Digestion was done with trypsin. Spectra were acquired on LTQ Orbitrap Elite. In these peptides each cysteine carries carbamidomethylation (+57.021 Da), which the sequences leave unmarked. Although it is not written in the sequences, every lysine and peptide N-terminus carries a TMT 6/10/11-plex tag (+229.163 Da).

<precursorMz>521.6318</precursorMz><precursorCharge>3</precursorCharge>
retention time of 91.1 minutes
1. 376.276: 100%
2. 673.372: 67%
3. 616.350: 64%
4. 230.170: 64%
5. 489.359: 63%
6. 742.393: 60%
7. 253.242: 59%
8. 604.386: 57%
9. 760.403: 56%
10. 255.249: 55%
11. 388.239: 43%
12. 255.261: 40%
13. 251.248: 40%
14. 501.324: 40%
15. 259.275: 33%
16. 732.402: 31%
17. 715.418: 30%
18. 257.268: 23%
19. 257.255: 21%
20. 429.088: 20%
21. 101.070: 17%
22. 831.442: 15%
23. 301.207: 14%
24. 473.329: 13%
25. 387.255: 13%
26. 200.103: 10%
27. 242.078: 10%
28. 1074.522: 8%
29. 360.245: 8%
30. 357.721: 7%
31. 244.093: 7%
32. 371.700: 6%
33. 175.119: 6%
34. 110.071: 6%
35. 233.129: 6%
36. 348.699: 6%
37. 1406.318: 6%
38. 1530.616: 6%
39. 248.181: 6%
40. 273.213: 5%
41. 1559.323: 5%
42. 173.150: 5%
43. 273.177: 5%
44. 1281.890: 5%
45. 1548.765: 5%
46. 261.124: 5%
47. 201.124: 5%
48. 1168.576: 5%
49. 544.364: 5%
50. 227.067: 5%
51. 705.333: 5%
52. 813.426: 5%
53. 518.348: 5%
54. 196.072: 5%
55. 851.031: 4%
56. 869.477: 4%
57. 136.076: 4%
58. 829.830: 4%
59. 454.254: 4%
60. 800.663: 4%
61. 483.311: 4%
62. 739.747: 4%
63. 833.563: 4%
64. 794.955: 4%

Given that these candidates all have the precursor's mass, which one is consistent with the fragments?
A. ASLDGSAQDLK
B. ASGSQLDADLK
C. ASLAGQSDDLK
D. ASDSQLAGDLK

The answer is A. Count of matched b and y ions: 11 for A, 6 for B, 7 for C and 7 for D.

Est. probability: 0.99
Ion assignments: 376.276 = y1, 673.372 = b5, 616.350 = b4, 230.170 = cleaved tag, 489.359 = y2, 742.393 = b6-H2O, 604.386 = y3, 760.403 = b6, 388.239 = b2, 501.324 = b3, 715.418 = y4-NH3, 101.070 = imm Q, 831.442 = b7, 301.207 = b1, 473.329 = a3, 200.103 = int. AQ, 1074.522 = b9, 360.245 = a2, 357.721 = y4-H2O(2+), 244.093 = int. QD, 273.213 = a1, 201.124 = int. SL, 813.426 = b7-H2O, 483.311 = b3-H2O